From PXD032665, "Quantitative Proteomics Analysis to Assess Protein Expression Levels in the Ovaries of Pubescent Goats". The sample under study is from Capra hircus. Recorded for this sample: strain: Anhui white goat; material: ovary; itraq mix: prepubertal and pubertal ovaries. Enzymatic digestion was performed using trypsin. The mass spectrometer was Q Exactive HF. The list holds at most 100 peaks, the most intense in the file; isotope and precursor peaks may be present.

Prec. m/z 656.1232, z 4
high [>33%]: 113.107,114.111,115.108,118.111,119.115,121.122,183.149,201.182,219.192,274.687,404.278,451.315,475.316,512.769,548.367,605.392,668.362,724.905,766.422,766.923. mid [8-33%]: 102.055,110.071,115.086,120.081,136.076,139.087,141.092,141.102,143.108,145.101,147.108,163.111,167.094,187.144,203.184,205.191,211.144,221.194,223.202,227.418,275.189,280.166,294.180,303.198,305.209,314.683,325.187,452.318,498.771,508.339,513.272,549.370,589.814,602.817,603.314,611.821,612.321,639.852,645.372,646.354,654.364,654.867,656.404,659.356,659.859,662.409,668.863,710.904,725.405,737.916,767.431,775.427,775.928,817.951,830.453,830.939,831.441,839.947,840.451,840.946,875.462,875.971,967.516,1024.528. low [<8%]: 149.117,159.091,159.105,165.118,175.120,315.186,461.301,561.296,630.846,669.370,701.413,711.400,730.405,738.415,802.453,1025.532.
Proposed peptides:
1. [iTRAQ8plex]-VAPEEH[Carbamidomethyl]PTLLTEAPLNPK[iTRAQ8plex] (leaning)
Neutral mass: 2620.464 Da
Fragment matches:
102.055 Imm-E
110.071 Imm-H
113.107 reporter
114.111 reporter
115.108 reporter
118.111 reporter
119.115 reporter
121.122 reporter
183.149 internal-PL-CO
211.144 internal-PL
274.687 y2++
275.189 y2++ 13C
305.209 intact tag
325.187 internal-PLN
404.278 b1
451.315 y1
452.318 y1 13C
475.316 b2
512.769 b6++
513.272 b6++ 13C
548.367 y2
549.370 y2 13C
561.296 b7++
602.817 b8-H2O++
603.314 b8-H2O++ 13C
611.821 b8++
612.321 b8++ 13C
659.356 b9-H2O++
659.859 b9-H2O++ 13C
662.409 y3
668.362 b9++
668.863 b9++ 13C
669.370 b9++ 13C2
701.413 b4
724.905 b10++
725.405 b10++ 13C
766.422 b11-H2O++
766.923 b11-H2O++ 13C
767.431 b11-H2O++ 13C2
775.427 b11++
775.928 b11++ 13C
802.453 a5
830.453 b5
830.939 b12-H2O++
831.441 b12-H2O++ 13C
839.947 b12++
840.451 b12++ 13C
840.946 b12++ 13C2
875.462 b13++
875.971 b13++ 13C
1024.528 b6
1025.532 b6 13C